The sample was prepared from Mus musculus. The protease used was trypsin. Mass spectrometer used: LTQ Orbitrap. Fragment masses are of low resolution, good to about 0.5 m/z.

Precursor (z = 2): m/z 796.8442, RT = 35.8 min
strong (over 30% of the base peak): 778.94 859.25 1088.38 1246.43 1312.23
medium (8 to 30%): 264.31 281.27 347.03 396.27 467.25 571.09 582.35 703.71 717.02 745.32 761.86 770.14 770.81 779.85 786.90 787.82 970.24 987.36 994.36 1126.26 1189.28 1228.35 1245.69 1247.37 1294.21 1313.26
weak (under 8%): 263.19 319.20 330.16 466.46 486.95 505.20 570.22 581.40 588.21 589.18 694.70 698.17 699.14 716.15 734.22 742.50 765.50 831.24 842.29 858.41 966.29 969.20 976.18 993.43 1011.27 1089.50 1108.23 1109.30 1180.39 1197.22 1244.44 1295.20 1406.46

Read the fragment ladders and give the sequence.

Neutral precursor mass: 1591.674 Da, from m/z 796.8442 at charge 2+.

y fragments, read from the C-terminus, starting with one water and one proton (19.018):
y2 281.27: +262.25 = a gap (could be D + F, or D + M(+15.99), or M + M, or V + Y, in either order)
y3 396.27: +115.00 = D
y4 467.25: +70.98 = A
y5 582.35: +115.10 = D
y6 745.32: +162.97 = Y
y7 859.25: +113.93 = N
y8 987.36: +128.11 = K/Q
y9 1088.38: +101.02 = T
y10 1189.28: +100.90 = T
y11 1246.43: +57.15 = G
y12 1406.46: +160.03 = C(+57.02)
Subtract the last y ion from the whole peptide (MH+): 186.22 = W

Reading the b ions from the N-terminus, with a proton (1.007) as the start:
b2 347.03: +346.02 = a gap (could be C(+57.02) + W, in either order)
b4 505.20: +158.17 = a gap (could be A + S, or G + T, in either order)
b6 734.22: +229.02 = a gap (could be D + N, or K/Q + T, in either order)
b8 1011.27: +277.05 = a gap (could be N + Y, in either order)
b9 1126.26: +114.99 = D
b10 1197.22: +70.96 = A
b11 1312.23: +115.01 = D
Going from the last b ion to the whole peptide (MH+ minus water): 262.44 = a gap (could be D + F, or D + M(+15.99), or M + M, or V + Y, in either order)

The steps fix WC[Carbamidomethyl]GTT(K/Q)NYDAD[262.25 Da], where a mass stands for residues that they leave open.

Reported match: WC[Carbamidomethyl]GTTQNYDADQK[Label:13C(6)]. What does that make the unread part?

- QK[Label:13C(6)]: calculated 262.174, observed 262.25
Calculated mass 1591.667 Da; observed 1591.674 Da.

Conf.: 0.99
Annotated peaks: 281.27 = y(2) | 396.27 = y(3) | 467.25 = y(4) | 582.35 = y(5) | 745.32 = y(6) | 859.25 = y(7) | 987.36 = y(8) | 1088.38 = y(9) | 1189.28 = y(10) | 1246.43 = y(11) | 1406.46 = y(12) | 703.71 = y(12)(2+) | 347.03 = b(2) | 505.20 = b(4) | 734.22 = b(6) | 1011.27 = b(8) | 1126.26 = b(9) | 1197.22 = b(10) | 1312.23 = b(11) | 263.19 = y(2)-H2O | 842.29 = y(7)-NH3 | 970.24 = y(8)-NH3 | 1228.35 = y(11)-H2O | 486.95 = b(4)-H2O | 588.21 = b(5)-H2O | 716.15 = b(6)-H2O | 831.24 = b(7)-NH3 | 993.43 = b(8)-H2O | 994.36 = b(8)-NH3 | 1108.23 = b(9)-H2O | 1109.30 = b(9)-NH3 | 1180.39 = b(10)-NH3 | 1294.21 = b(11)-H2O | 319.20 = a(2) | 787.82 = precursor-H2O(2+) | 1089.50 = y(9) isotope | 1247.37 = y(11) isotope | 1295.20 = b(11)-H2O isotope | 1313.26 = b(11) isotope